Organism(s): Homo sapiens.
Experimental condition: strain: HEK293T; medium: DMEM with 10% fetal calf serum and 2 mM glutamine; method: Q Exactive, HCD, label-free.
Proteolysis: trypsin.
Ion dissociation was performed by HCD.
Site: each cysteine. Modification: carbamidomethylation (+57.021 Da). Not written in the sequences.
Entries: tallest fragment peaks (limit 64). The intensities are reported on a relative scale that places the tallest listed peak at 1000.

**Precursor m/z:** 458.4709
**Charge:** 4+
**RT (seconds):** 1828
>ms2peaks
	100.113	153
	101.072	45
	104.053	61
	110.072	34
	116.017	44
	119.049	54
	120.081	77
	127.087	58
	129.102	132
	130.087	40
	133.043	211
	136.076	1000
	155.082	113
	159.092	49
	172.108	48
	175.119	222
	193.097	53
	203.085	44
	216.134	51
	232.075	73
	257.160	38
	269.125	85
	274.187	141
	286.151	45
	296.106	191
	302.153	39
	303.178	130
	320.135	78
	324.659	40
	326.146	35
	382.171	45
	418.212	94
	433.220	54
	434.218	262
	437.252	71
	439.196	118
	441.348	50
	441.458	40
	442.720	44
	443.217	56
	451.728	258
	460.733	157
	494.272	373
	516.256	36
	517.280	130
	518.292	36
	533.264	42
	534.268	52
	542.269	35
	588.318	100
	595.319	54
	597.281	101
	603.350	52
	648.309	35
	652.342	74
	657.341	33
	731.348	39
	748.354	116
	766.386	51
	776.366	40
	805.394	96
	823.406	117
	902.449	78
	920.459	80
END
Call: SKAMVACYPGNGTGYVR (confidence 99%)
Mods: only the fixed ones | Monoisotopic mass: 1829.8553 Da | Error: -0.4 ppm | Protein match: Prolyl hydroxylase EGLN3 (EGLN3, Q9H6Z9) | Organism: Homo sapiens | Neutral mass: 1829.854 Da | Order not fixed by the main ion series: S1-K2, A3-M4
Ion assignments: 104.053 M immonium, 127.087 int. PG-CO, 133.043 C(cam) immonium, 136.076 Y immonium, 155.082 int. PG, 175.119 y1, 203.085 int. AM, 216.134 b2, 232.075 int. AC, 257.160 y2-NH3, 269.125 int. PGN, 274.187 y2, 286.151 b6-NH3^2, 302.153 int. AMV, 326.146 int. PGNG, 418.212 b4, 437.252 y3, 451.728 y9-H2O^2, 460.733 y9^2, 494.272 y4, 517.280 b5, 533.264 y10-H2O^2, 542.269 y10^2, 588.318 b6, 595.319 y5, 652.342 y6, 748.354 b7, 766.386 y7, 805.394 y8-H2O, 823.406 y8, 902.449 y9-H2O, 920.459 y9